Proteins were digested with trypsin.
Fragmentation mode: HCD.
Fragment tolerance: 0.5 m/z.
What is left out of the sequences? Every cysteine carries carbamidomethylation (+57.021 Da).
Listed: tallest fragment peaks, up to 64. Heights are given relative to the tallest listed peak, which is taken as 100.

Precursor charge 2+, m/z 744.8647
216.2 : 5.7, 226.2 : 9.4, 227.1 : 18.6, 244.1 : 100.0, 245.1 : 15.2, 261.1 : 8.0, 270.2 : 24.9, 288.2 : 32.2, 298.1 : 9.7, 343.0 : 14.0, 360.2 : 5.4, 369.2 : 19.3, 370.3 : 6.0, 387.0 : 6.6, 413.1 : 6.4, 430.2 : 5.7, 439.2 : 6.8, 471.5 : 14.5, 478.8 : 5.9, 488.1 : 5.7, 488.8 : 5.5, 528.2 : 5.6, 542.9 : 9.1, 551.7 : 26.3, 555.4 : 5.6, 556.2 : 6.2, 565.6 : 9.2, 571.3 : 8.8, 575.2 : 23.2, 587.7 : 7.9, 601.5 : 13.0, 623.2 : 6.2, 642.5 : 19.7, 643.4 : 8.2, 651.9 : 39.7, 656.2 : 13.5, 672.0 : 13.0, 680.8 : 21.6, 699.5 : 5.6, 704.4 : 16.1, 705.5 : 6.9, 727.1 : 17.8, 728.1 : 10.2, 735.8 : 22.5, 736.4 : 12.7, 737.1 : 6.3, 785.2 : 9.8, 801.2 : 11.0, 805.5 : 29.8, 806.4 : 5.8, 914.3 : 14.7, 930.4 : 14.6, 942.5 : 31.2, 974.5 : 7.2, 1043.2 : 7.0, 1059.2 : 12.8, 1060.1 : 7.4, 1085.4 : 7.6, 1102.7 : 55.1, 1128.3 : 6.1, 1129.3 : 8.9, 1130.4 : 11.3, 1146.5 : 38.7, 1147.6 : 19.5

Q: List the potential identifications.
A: SVTVCHTESGQRK, probability 0.99

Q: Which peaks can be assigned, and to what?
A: 1102.7 -> y9 | 651.9 -> y11(2+) | 288.2 -> b3 | 942.5 -> y8 | 805.5 -> y7 | 551.7 -> y9(2+) | 270.2 -> b3-H2O | 575.2 -> y5 | 735.8 -> p-H2O(2+) | 369.2 -> b4-H2O | 704.4 -> y6 | 914.3 -> b8 | 601.5 -> y10(2+) | 672.0 -> b12(2+) | 542.9 -> y9-H2O(2+) | 705.5 -> y6 isotope | 370.3 -> b4-H2O isotope | 806.4 -> y7 isotope